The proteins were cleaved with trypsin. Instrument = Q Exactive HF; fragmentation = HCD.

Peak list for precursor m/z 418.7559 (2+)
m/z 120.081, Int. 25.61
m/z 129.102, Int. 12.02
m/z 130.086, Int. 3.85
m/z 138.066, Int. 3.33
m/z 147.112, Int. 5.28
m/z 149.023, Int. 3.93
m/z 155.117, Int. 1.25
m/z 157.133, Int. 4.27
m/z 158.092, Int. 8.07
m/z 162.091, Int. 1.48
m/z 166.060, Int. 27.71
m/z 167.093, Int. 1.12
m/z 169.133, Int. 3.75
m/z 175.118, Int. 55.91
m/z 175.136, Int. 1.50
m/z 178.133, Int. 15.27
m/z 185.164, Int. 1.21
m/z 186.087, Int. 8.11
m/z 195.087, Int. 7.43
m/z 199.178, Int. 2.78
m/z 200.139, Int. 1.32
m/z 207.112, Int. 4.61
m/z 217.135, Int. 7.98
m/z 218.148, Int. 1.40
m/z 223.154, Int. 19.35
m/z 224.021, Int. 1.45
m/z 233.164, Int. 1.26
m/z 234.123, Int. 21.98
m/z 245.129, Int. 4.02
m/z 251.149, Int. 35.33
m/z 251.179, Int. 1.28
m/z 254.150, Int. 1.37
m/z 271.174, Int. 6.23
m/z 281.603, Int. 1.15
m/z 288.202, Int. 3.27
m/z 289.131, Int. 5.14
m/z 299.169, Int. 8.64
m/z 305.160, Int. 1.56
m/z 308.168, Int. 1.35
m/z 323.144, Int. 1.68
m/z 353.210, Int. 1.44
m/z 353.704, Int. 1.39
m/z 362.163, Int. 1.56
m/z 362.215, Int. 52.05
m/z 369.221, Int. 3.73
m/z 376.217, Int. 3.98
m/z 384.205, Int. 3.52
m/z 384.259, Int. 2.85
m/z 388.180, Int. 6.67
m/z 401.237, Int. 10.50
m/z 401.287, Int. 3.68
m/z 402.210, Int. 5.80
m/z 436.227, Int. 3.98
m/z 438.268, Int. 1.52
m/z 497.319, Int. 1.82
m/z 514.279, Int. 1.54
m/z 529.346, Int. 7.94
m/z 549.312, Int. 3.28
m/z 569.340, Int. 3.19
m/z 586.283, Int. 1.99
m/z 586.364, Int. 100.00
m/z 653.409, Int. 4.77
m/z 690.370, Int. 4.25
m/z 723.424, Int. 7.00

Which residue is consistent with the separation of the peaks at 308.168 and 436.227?
The residue matching the gap of 128.059 is glutamine (Q), residue mass 128.059.

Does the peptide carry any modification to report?
No.

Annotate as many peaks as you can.
y1 +R 175.118 | y2 +L 288.202 | y3 +L 401.287 | y4 +Q 529.346 | y5 +G 586.364 | y6 +H 723.424 | y6(2+) 362.215 | b2 +LH 251.149 | b3 +G 308.168 | b4 +Q 436.227 | b5 +L 549.312 | y1-NH3 158.092 | y2-NH3 271.174 | y3-NH3 384.259 | y5-NH3 569.340 | y6-NH3(2+) 353.704 | a2 223.154 | internal HG-CO 167.093 | internal GQ 186.087 | internal HG 195.087 | internal GQL 299.169 | internal HGQ 323.144

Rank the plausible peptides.
LHGQLLR - almost certain, 99%

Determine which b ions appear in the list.
b2, b3, b4 and b5.